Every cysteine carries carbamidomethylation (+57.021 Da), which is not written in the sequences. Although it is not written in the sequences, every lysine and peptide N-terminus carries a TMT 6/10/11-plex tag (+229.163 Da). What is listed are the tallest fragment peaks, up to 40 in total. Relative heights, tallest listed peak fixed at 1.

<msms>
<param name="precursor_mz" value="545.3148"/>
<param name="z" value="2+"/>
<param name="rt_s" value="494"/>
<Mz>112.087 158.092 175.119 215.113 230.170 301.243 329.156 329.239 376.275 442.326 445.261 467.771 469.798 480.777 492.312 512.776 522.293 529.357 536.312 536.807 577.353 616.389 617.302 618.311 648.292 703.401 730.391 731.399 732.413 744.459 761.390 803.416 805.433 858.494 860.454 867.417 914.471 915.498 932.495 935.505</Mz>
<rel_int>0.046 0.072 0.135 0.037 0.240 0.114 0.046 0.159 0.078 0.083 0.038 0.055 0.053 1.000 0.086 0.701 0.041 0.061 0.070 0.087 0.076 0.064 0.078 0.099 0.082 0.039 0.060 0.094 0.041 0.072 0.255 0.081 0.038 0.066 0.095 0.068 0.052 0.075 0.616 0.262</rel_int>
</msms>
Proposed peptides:
  VLSSQNGR: 99%
Calculated mass: 1088.6141 Da
Precursor mass error: +0.9 ppm
Explained intensity: 30%
Marked peaks:
  112.087 imm R-NH3
  158.092 y1-NH3
  175.119 y1
  215.113 y2-NH3
  230.170 whole tag
  301.243 a1
  329.156 y3-NH3
  329.239 b1
  442.326 b2
  529.357 b3
  536.312 p-H2O++
  536.807 p-NH3++
  616.389 b4
  744.459 b5
  761.390 y7
  858.494 b6
  915.498 b7

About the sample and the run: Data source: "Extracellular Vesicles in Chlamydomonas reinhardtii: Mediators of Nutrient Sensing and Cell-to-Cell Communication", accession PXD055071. The biological material was derived from Chlamydomonas reinhardtii. Sample conditions: material: extracellular vesicles from culture medium. Digestion of the proteins employed trypsin. Instrument = Orbitrap Fusion; fragmentation = HCD.